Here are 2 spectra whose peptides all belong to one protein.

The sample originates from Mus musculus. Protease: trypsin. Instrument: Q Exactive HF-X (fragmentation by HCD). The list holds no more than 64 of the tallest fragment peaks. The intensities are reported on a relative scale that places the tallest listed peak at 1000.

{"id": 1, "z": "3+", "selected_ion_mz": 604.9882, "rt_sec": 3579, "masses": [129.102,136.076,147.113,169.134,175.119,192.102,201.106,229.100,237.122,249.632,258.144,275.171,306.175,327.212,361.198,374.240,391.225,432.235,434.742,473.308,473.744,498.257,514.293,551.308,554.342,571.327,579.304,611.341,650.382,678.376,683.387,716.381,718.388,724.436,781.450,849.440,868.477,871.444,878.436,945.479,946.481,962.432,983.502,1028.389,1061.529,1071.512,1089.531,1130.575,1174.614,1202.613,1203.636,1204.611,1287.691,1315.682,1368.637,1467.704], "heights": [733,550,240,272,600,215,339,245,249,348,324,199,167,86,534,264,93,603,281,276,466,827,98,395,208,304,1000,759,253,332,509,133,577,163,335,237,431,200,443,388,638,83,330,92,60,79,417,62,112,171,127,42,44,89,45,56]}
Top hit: LGRVQEFDSGLLHWR
Certainty: very strong, 99%
Fragment ions:
175.12  y1
361.20  y2
498.26  y3
249.63  y3^2
611.34  y4
306.18  y4^2
781.45  y6
391.23  y6^2
868.48  y7
434.74  y7^2
983.50  y8
1130.58  y9
327.21  b3
554.34  b5
683.39  b6
945.48  b8
1089.53  b10
1202.61  b11
1315.68  b12
1071.51  b10-H2O
1061.53  a10
1174.61  a11
258.14  internal SGL

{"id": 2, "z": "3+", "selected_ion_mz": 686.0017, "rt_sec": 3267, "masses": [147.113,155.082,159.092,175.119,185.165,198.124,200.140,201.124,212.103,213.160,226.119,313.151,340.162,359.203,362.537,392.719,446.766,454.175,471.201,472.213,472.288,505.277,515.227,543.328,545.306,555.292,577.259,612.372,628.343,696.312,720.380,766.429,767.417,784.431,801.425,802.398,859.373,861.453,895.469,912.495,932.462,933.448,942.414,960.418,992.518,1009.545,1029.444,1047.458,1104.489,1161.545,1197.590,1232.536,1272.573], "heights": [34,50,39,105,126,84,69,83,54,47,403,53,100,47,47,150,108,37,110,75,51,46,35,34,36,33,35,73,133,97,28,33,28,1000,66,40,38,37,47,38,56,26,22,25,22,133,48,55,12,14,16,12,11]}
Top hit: NPQMPQYTSPQPGSALSPR
Certainty: very strong, 99%
Fragment ions:
175.12  y1
359.20  y3
472.29  y4
543.33  y5
784.43  y8
392.72  y8^2
912.50  y9
1009.55  y10
505.28  y10^2
212.10  b2
340.16  b3
471.20  b4
696.31  b6
859.37  b7
960.42  b8
1047.46  b9
1272.57  b11
766.43  y8-H2O
767.42  y8-NH3
895.47  y9-NH3
992.52  y10-NH3
454.18  b4-NH3
942.41  b8-H2O
1029.44  b9-H2O
155.08  internal PG
198.12  internal PQ-CO
201.12  internal LS
226.12  internal PQ
313.15  internal SPQ
577.26  internal PQYTS

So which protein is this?
AT-rich interactive domain-containing protein 1A (Arid1a, A2BH40).